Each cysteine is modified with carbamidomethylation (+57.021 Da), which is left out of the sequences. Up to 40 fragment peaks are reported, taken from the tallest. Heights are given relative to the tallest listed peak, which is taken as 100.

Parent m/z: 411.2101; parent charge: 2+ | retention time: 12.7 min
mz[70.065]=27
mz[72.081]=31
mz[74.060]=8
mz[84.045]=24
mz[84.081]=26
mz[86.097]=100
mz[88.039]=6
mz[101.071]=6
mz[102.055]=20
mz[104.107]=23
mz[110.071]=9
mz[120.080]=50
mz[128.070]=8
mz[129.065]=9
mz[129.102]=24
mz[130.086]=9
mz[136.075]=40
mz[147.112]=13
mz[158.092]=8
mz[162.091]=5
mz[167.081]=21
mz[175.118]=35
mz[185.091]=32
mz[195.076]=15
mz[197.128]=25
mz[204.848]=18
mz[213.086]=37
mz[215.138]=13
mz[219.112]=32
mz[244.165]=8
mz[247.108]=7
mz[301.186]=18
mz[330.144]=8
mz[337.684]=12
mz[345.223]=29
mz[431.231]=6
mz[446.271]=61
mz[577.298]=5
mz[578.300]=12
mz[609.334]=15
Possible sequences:
1. [+26.0157]-EGYTGLR	75%
2. anything else	25%
Matched peaks:
y1 175.118
y3 345.223
y4 446.271
y5 609.334
b2 213.086
y1-NH3 158.092
b2-H2O 195.076
a1 128.070
a2 185.091
immonium T 74.060
immonium E-H2O 84.045
immonium L/I 86.097
immonium E 102.055
immonium Y 136.075

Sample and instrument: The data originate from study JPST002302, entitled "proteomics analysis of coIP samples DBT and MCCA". Sample species: Mus musculus. Sample details: genotype: wild type; treatment: anti-MCCA antibody pull-down. Peptides were produced with trypsin as the protease. Tandem mass spectra were obtained on Q Exactive by means of HCD fragmentation.